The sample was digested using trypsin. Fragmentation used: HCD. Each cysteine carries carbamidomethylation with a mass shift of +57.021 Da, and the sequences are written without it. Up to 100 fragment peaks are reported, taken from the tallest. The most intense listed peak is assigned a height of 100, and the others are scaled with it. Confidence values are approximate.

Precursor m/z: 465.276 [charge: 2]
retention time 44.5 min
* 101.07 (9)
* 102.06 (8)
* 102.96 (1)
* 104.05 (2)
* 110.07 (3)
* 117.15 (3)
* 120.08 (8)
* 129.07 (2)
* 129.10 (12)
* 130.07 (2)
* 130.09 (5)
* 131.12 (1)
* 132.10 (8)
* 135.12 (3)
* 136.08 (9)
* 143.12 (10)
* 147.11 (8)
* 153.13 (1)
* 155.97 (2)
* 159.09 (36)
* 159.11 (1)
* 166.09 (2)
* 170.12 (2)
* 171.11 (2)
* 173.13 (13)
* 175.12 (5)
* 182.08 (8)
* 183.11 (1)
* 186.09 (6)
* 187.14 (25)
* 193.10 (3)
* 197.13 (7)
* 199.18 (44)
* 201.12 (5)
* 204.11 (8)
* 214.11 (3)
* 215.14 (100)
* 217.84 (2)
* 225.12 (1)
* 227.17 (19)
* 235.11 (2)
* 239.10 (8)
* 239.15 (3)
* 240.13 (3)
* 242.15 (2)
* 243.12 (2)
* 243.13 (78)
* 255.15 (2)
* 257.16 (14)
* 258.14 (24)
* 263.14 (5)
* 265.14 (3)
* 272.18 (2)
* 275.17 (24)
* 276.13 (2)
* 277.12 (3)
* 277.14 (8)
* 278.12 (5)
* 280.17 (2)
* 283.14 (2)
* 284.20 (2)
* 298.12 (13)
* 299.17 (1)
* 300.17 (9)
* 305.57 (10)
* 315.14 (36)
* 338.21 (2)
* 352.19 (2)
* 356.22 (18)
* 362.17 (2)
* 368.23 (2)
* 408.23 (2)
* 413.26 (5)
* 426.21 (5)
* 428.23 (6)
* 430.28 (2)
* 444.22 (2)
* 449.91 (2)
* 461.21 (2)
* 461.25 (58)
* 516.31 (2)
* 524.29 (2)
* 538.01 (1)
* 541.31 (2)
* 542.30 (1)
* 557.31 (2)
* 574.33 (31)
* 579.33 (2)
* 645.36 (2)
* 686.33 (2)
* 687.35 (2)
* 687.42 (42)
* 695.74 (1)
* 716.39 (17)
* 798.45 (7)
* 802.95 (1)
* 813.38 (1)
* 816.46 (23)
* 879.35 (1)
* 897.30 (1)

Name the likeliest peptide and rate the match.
{"IEIIWQK": 0.99}

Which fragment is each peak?
immonium Q 101.07; immonium E 102.06; y1-H2O 129.10; y1-NH3 130.09; y1 147.11; immonium W 159.09; internal-II-CO 199.18; a2 215.14; b2-H2O 225.12; internal-II 227.17; b2 243.13; y2-H2O 257.16; y2-NH3 258.14; internal-IW-CO 272.18; y2 275.17; internal-IW 300.17; internal-WQ 315.14; b3-H2O 338.21; b3 356.22; internal-IIW 413.26; internal-IWQ 428.23; y3-NH3 444.22; y3 461.25; internal-IIWQ 541.31; y4-NH3 557.31; y4 574.33; y5 687.42; y6-H2O 798.45; y6 816.46

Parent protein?
Titin (Ttn, A2ASS6), residues 4468 to 4474.

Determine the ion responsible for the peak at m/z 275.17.
At m/z 275.17: y2, corresponding to the last 2 residues (QK), charge 1+.

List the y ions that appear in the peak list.
y1, y2, y3, y4, y5 and y6.